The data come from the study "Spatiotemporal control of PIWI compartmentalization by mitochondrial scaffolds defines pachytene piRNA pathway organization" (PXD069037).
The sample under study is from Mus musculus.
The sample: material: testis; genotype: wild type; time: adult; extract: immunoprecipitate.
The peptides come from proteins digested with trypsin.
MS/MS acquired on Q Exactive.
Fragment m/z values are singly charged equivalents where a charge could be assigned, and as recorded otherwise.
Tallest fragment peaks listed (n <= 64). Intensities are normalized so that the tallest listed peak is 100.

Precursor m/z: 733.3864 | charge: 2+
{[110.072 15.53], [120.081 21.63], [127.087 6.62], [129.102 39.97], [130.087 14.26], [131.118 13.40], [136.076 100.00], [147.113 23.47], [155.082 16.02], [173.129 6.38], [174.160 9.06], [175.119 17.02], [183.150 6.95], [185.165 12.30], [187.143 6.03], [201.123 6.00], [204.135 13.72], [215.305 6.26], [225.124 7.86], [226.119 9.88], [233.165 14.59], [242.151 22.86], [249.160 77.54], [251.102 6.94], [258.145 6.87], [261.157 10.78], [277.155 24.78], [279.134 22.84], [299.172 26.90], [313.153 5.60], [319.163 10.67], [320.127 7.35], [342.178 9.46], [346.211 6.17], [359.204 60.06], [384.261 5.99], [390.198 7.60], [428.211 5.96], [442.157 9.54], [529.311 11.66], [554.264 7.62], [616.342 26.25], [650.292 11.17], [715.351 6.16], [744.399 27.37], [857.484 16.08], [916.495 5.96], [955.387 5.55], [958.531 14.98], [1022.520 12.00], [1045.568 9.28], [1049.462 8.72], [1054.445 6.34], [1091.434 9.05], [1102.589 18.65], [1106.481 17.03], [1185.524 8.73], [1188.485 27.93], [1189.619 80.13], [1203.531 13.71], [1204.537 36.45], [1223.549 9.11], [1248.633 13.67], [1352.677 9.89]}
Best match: IYSGSTLQSGIPSR
Estimated confidence: 0.99
Lower-ranked matches: none
PTMs: none | Calculated monoisotopic mass: 1464.7573 Da | Share of listed intensity explained: 49% | Backbone bonds with an ion: 11 of 13 | Neutral mass: 1464.758 Da | Peptide ends: one end was not made by the enzyme | Order taken from the database: G10-I11, P12-S13
Explained peaks:
{[110.072 15.53] (unassigned), [120.081 21.63] (unassigned), [127.087 6.62] (unassigned), [129.102 39.97] (unassigned), [130.087 14.26] (unassigned), [131.118 13.40] (unassigned), [136.076 100.00] (immonium Y), [147.113 23.47] (unassigned), [155.082 16.02] (unassigned), [173.129 6.38] (unassigned), [174.160 9.06] (unassigned), [175.119 17.02] (y1), [183.150 6.95] (unassigned), [185.165 12.30] (unassigned), [187.143 6.03] (unassigned), [201.123 6.00] (unassigned), [204.135 13.72] (unassigned), [215.305 6.26] (unassigned), [225.124 7.86] (unassigned), [226.119 9.88] (unassigned), [233.165 14.59] (unassigned), [242.151 22.86] (LQ internal), [249.160 77.54] (a2), [251.102 6.94] (YS internal), [258.145 6.87] (SGI internal), [261.157 10.78] (unassigned), [277.155 24.78] (b2), [279.134 22.84] (unassigned), [299.172 26.90] (unassigned), [313.153 5.60] (unassigned), [319.163 10.67] (unassigned), [320.127 7.35] (unassigned), [342.178 9.46] (y3-NH3), [346.211 6.17] (unassigned), [359.204 60.06] (y3), [384.261 5.99] (unassigned), [390.198 7.60] (unassigned), [428.211 5.96] (unassigned), [442.157 9.54] (unassigned), [529.311 11.66] (y5), [554.264 7.62] (unassigned), [616.342 26.25] (y6), [650.292 11.17] (unassigned), [715.351 6.16] (unassigned), [744.399 27.37] (y7), [857.484 16.08] (y8), [916.495 5.96] (unassigned), [955.387 5.55] (unassigned), [958.531 14.98] (y9), [1022.520 12.00] (unassigned), [1045.568 9.28] (y10), [1049.462 8.72] (unassigned), [1054.445 6.34] (unassigned), [1091.434 9.05] (unassigned), [1102.589 18.65] (y11), [1106.481 17.03] (unassigned), [1185.524 8.73] (unassigned), [1188.485 27.93] (unassigned), [1189.619 80.13] (y12), [1203.531 13.71] (unassigned), [1204.537 36.45] (unassigned), [1223.549 9.11] (unassigned), [1248.633 13.67] (unassigned), [1352.677 9.89] (y13)}